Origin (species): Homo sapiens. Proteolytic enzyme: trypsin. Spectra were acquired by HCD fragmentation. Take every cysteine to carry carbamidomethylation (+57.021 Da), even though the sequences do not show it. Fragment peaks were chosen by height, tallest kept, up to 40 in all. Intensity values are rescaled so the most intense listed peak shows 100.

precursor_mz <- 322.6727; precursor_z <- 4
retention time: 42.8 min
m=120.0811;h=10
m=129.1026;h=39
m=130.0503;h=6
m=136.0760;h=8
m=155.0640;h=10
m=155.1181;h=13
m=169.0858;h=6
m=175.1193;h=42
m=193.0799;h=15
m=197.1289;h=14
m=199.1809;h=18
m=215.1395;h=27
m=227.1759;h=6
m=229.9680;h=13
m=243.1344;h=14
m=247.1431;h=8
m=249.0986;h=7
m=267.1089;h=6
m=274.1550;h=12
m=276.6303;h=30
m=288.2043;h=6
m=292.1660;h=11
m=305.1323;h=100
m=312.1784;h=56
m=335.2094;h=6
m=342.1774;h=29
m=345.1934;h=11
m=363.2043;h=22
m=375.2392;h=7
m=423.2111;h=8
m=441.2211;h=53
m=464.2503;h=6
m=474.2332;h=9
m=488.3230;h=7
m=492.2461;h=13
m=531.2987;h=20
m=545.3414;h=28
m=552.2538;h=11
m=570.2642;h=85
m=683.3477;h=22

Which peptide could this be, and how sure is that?
- KYAELLEEHR, 99%

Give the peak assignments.
570.2642 y4+, 312.1784 y2+, 441.2211 y3+, 175.1193 y1+, 276.6303 y4-H2O++, 342.1774 y5++, 215.1395 internal EL-CO, 683.3477 y5+, 363.2043 b3+, 199.1809 internal LL-CO, 243.1344 internal EL, 492.2461 b4+, 274.1550 b2-H2O+, 552.2538 y4-H2O+, 292.1660 b2+, 345.1934 b3-H2O+, 474.2332 b4-H2O+, 136.0760 imm. Y, 423.2111 y3-H2O+, 249.0986 internal EH-H2O, 464.2503 a4+, 335.2094 a3+, 227.1759 internal LL, 267.1089 internal EH

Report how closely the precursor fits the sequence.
-0.2 ppm, based on a calculated m/z of 322.6728.

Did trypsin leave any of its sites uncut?
Total missed: 1 (after K1).

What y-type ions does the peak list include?
y1, y2, y3, y4 and y5.